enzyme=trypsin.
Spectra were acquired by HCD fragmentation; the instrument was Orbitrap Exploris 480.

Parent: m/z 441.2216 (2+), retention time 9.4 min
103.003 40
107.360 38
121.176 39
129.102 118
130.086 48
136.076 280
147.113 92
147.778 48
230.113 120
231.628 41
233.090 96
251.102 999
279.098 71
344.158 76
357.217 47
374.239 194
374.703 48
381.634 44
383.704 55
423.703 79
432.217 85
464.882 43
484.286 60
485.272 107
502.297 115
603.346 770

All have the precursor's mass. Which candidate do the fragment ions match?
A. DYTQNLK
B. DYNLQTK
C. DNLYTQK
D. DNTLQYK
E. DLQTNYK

DYTQNLK, option A. The b and y ions that match come to 6 for A, 4 for B, 2 for C, 2 for D and 2 for E.

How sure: 99%
Labelled peaks: 129.102 = y(1)-H2O; 130.086 = y(1)-NH3; 136.076 = imm. Y; 147.113 = y(1); 230.113 = TQ internal; 251.102 = a(2); 279.098 = b(2); 344.158 = TQN internal; 357.217 = y(3)-NH3; 374.239 = y(3); 374.703 = y(6)-H2O 2+; 383.704 = y(6) 2+; 432.217 = precursor-H2O 2+; 484.286 = y(4)-H2O; 485.272 = y(4)-NH3; 502.297 = y(4); 603.346 = y(5)